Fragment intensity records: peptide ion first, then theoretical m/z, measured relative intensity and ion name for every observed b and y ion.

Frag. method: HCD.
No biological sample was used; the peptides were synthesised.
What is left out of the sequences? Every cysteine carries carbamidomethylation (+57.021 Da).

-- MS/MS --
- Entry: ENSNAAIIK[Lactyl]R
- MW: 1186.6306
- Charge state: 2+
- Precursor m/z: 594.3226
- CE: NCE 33
#mass,Abund,label
175.119,80,y1
244.093,18,b2
331.125,4,b3
375.235,23,y2
488.319,67,y3
601.403,73,y4
672.440,100,y5
743.477,55,y6
857.520,31,y7
944.552,44,y8

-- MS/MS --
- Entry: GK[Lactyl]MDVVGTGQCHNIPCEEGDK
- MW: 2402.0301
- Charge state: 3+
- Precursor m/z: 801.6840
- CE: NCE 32
#mass,Abund,label
147.113,7,y1
258.145,100,b2
262.140,4,y2
319.161,16,y3
389.185,12,b3
448.204,11,y4
504.212,5,b4
577.246,3,y5
603.281,7,b5
702.349,4,b6
759.371,1,b7
851.351,1,y15++
860.418,1,b8
1007.933,6,y18++
1061.457,1,y9

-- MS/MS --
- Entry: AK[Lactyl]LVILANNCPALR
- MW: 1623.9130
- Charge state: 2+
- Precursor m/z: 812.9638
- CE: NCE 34
#mass,Abund,label
175.119,19,y1
272.160,100,b2
288.203,3,y2
385.245,85,b3
456.293,18,y4
484.313,27,b4
597.397,10,b5

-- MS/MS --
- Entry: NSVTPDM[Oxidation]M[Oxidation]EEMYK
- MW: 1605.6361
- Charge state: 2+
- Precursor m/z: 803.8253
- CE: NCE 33
#mass,Abund,label
147.113,64,y1
202.082,97,b2
301.151,100,b3
402.198,36,b4
603.230,32,y9++
993.373,35,y7
1205.452,60,y9
1306.500,27,y10

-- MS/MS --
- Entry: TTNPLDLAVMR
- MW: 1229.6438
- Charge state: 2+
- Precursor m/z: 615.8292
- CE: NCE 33
#mass,Abund,label
175.119,55,y1
203.103,13,b2
306.159,7,y2
317.146,3,b3
405.228,10,y3
414.198,3,b4
457.760,18,y8++
476.265,18,y4
589.349,35,y5
704.376,52,y6
817.460,22,y7
914.513,100,y8
1028.556,28,y9